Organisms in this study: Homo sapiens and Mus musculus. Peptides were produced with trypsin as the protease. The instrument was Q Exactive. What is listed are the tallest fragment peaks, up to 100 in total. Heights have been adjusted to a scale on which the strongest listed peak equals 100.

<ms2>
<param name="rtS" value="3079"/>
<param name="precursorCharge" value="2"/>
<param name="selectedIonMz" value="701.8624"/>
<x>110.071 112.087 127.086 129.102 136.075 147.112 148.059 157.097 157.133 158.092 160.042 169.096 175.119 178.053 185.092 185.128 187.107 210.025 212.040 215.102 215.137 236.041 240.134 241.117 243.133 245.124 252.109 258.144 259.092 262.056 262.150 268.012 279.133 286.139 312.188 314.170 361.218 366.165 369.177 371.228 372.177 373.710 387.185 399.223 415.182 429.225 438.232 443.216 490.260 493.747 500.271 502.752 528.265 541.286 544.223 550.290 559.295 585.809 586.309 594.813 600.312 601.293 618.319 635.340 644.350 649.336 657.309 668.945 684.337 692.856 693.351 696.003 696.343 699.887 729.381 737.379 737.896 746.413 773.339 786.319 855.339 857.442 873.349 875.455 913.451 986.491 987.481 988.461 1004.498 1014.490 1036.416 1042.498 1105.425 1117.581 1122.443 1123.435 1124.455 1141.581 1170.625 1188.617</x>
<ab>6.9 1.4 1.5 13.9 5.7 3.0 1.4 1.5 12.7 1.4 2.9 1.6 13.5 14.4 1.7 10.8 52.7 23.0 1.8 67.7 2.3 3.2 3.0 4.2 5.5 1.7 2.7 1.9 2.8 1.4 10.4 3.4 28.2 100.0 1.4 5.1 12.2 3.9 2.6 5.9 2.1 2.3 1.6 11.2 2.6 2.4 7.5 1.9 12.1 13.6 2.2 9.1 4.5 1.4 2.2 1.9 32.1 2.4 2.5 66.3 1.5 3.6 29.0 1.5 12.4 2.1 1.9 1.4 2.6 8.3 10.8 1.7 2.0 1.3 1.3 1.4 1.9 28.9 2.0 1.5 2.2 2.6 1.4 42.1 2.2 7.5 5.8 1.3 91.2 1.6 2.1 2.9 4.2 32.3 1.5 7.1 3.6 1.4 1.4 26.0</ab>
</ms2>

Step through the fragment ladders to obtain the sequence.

The 2+ precursor ion, m/z 701.8624, has neutral mass 1401.710 Da.

The y series goes from the C-terminus, and its starting value is water plus a proton (19.018):
y1 175.119: +156.101 = R
y2 262.150: +87.031 = S
y3 361.218: +99.068 = V
y4 490.260: +129.042 = E
y5 618.319: +128.059 = Q
y6 746.413: +128.094 = K
y7 875.455: +129.042 = E
y8 1004.498: +129.043 = E
y9 1117.581: +113.083 = L/I
y10 1188.617: +71.036 = A
From the last y ion to the whole peptide (MH+): 214.10 = a gap that may be D + V (this step gives no order)

The b series goes from the N-terminus, and its starting value is a proton (1.007):
b2 215.102: +214.095 = a gap that may be D + V (this step gives no order)
b3 286.139: +71.037 = A
b4 399.223: +113.084 = L/I
b5 528.265: +129.042 = E
b6 657.309: +129.044 = E
b 1042.498: +385.189 = residues left unassigned
Remaining mass between the last b ion and MH+ - H2O: 342.21 = residues left unassigned

These singly charged ions give only part of the sequence: {214.095}ALEEKQEVSR. L is written for L/I.

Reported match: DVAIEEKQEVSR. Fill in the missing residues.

214.095 = DV (calculated 214.095)
The peptide's calculated mass is 1401.710 Da.

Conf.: secure
Marked peaks: 286.139 (b3); 1004.498 (y8); 215.102 (b2); 594.813 (y10++); 187.107 (a2); 875.455 (y7); 1117.581 (y9); 559.295 (y9++); 618.319 (y5); 746.413 (y6); 1188.617 (y10); 493.747 (y8-H2O++); 175.119 (y1); 157.133 (AI-CO internal); 644.350 (y11++); 361.218 (y3); 490.260 (y4); 399.223 (b4); 693.351 (precursor-NH3++); 185.128 (AI internal); 262.150 (y2); 502.752 (y8++); 692.856 (precursor-H2O++); 986.491 (y8-H2O); 438.232 (y7++); 371.228 (a4); 243.133 (IE internal); 314.170 (AIE internal); 528.265 (b5); 601.293 (y5-NH3); 1042.498 (b9); 259.092 (EE internal); 857.442 (y7-H2O); 369.177 (EEK-H2O internal); 586.309 (y10-H2O++ M+1); 429.225 (y7-H2O++); 585.809 (y10-H2O++); 373.710 (y6++); 215.137 (IE-CO internal); 500.271 (a5); 372.177 (IEE internal); 550.290 (y9-H2O++); 443.216 (AIEE internal); 258.144 (a3); 657.309 (b6); 245.124 (y2-NH3); 387.185 (EEK internal); 600.312 (y5-H2O); 635.340 (y11-H2O++); 158.092 (y1-NH3); 112.087 (imm(R-NH3)); 729.381 (y6-NH3)